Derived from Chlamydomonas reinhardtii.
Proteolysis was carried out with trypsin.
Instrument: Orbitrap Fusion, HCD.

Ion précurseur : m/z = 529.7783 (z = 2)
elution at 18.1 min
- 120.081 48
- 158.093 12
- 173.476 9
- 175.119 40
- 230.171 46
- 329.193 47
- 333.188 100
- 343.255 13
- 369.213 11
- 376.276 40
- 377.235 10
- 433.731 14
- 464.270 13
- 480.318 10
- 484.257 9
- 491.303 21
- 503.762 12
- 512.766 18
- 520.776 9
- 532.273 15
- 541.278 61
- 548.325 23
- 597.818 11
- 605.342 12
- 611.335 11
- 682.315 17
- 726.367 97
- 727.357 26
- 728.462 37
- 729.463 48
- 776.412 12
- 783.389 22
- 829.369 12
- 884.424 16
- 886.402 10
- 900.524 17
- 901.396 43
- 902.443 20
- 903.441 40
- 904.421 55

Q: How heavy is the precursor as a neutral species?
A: Multiplying (m/z − 1.00728) by 2 gives a neutral mass of 1057.542 Da.

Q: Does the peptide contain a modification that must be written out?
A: Yes, it has a TMT 6/10/11-plex tag on the N-terminus.

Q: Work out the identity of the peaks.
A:
175.12 → y1 +R
333.19 → y3 +GT
682.32 → y6 +SFD
377.24 → b1 +[+229.1629]-F
464.27 → b2 +S
611.34 → b3 +F
726.37 → b4 +D
783.39 → b5 +G
158.09 → y1-NH3
520.78 → precursor-H2O^2
120.08 → imm(F)
230.17 → cleaved tag

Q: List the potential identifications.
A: [+229.1629]-FSFDGTR
Certainty: very high
Lower-ranked matches: nothing close

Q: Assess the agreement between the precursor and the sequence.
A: The mass error is +2.4 ppm, as the calculated m/z is 529.7771.

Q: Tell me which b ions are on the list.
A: b1, b2, b3, b4 and b5.

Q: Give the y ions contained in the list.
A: y1, y3 and y6.